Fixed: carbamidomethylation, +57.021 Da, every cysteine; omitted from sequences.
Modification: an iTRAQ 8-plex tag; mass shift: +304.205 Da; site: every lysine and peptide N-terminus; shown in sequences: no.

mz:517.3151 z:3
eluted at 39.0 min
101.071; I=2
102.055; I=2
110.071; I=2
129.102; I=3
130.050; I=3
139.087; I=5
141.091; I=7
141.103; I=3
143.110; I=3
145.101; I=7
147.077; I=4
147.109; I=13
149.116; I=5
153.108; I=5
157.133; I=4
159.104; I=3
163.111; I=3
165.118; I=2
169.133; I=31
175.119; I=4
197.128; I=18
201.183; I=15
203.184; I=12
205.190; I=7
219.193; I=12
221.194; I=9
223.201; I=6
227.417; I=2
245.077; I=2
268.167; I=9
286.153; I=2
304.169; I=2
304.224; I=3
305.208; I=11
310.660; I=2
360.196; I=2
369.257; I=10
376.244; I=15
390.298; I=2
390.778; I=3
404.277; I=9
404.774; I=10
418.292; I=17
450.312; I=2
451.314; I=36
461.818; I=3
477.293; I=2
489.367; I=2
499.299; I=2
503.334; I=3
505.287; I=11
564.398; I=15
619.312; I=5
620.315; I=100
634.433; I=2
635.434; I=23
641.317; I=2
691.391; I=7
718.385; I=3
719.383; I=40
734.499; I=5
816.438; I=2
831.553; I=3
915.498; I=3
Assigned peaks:
451.31 → y1+ +K
564.40 → y2+ +L
635.43 → y3+ +A
734.50 → y4+ +V
831.55 → y5+ +P
376.24 → b1+ +A
505.29 → b2+ +E
620.32 → b3+ +D
719.38 → b4+ +V
816.44 → b5+ +P
915.50 → b6+ +V
477.29 → a2+
691.39 → a4+
169.13 → internal VP-CO
197.13 → internal VP
102.06 → immonium E
305.21 → tag ion
Ranking:
1. AEDVPVALK 99%
PTMs: only the fixed ones; Formula: C56[13C]14H120N16[15N]2O20; Calculated monoisotopic mass: 1548.9337 Da; Mass error: -6.6 ppm; Intensity explained: 58%; Bond coverage: 8 of 8; Order not shown by the fragments: none

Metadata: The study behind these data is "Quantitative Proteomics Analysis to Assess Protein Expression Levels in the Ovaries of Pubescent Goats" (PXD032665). Sample: Capra hircus. Recorded for this sample: strain: Anhui white goat; material: ovary; itraq mix: prepubertal and pubertal ovaries. Digestion: trypsin. Spectra from Q Exactive HF.